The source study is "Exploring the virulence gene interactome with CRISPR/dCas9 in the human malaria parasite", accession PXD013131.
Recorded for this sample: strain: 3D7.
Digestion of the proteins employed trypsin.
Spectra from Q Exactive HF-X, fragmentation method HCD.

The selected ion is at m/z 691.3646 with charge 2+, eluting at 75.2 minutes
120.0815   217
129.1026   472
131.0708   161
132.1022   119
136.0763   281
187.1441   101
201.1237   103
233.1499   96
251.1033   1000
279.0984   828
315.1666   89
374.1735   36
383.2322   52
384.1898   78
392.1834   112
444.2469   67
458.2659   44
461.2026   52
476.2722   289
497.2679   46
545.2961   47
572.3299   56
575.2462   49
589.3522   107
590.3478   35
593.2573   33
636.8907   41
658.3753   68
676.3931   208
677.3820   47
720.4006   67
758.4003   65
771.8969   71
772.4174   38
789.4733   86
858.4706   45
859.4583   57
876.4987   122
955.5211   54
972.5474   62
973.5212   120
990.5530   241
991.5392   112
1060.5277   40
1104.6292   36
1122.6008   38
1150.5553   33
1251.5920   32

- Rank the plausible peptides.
  1) DYINSLSLKDTI, very high, 99%

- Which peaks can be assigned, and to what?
  y1	132.1022
Imm-Y	136.0763
int(SL)	201.1237
y2	233.1499
a2	251.1033
b2	279.0984
int(INS)	315.1666
b3-H2O	374.1735
b3	392.1834
int(SLKD)	444.2469
y4-H2O	458.2659
y4	476.2722
y5-NH3	572.3299
b5-H2O	575.2462
y5	589.3522
b5	593.2573
y6-H2O	658.3753
y6	676.3931
y7	789.4733
y8	876.4987
y9-NH3	973.5212
y9	990.5530

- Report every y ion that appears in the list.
  y1, y2, y4, y5, y6, y7, y8 and y9.

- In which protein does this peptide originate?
  Glycerol-3-phosphate dehydrogenase (PF3D7_0306400, O97245), residues 642 to 653.

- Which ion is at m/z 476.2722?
  That peak, m/z 476.2722, is y4: the last 4 residues (KDTI), charge 1+.

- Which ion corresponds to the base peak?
  At m/z 251.1033: a2, corresponding to the first 2 residues (DY), charge 1+, minus CO.